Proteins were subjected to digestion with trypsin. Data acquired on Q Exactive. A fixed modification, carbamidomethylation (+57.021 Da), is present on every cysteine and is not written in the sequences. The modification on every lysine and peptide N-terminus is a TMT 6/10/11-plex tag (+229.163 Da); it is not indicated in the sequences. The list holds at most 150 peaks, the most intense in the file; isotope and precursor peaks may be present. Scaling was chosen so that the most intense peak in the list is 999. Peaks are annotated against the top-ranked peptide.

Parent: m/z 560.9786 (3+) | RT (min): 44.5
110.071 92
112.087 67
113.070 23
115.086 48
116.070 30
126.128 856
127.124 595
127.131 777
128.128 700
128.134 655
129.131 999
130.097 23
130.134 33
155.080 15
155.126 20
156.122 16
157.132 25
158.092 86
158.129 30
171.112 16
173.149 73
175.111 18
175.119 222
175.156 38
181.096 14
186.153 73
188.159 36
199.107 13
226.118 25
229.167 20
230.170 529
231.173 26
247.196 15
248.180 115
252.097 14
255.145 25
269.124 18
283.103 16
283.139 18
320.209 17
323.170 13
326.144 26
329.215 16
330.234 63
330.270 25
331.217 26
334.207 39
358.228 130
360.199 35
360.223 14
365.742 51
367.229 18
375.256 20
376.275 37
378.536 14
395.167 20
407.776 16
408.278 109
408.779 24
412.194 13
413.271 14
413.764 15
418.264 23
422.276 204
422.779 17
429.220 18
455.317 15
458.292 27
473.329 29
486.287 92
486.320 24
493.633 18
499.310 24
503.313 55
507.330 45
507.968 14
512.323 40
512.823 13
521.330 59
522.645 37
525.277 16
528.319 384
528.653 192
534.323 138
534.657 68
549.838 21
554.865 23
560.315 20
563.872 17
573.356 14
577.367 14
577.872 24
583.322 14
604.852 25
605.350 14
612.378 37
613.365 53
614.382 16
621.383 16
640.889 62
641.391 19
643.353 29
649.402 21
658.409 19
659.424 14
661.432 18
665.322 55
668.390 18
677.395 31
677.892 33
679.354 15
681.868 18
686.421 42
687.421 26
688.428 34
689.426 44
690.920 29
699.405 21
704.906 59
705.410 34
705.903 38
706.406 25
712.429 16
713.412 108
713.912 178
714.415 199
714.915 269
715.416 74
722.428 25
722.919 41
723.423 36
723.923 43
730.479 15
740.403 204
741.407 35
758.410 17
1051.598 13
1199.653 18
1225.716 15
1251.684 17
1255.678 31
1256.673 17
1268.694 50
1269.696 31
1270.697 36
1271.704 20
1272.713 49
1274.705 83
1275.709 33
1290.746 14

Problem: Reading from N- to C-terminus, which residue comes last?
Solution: R, that is, arginine.

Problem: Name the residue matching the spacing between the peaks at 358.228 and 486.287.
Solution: The interval measures 128.059 and matches glutamine (Q), residue mass 128.059.

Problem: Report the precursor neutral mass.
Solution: With 1.00728 as the proton mass, (m/z − 1.00728) × 3 = 1679.914 Da.

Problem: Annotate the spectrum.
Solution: y1 +R at 175.12, y3 +GQ at 360.20, b1 +Q at 358.23, b2 +Q at 486.29, b3 2+ +K at 422.28, b5 2+ +PT at 521.33, b6 2+ +L at 577.87, y1-NH3 at 158.09, y4-H3PO4 at 429.22, y6-H3PO4 at 643.35, y7-H3PO4 at 740.40, y9-H3PO4 at 1225.72, y9-H3PO4 2+ at 613.37, b3-H2O 2+ at 413.27, b3-NH3 2+ at 413.76, b5-H2O 2+ at 512.32, b7-H3PO4 2+ at 612.38, b8-H3PO4 2+ at 640.89, a1 at 330.23, a2 at 458.29, p-H3PO4 3+ at 528.32, R-NH3 immonium at 112.09, intact tag at 230.17, reporter at 126.13, reporter at 127.12, reporter at 127.13, reporter at 128.13, reporter at 128.13, reporter at 129.13, reporter at 130.13, intact tag M+1 at 231.17, b3 2+ M+1 at 422.78, b5-H2O 2+ M+1 at 512.82, p-H3PO4 3+ M+1 at 528.65, b8-H3PO4 2+ M+1 at 641.39, y7-H3PO4 M+1 at 741.41

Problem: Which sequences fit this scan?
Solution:
1) QQKPTLS[Phospho]GQR, 90%
2) QQKPT[Phospho]LSGQR, 10%
The doubt is over which residue is modified.

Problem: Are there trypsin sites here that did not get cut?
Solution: There are none.

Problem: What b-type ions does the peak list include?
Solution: b1, b2, b3, b5 and b6.

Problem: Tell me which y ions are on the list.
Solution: y1 and y3.

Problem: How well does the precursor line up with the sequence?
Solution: The theoretical value, m/z 560.9781, yields a relative error of +0.8 ppm.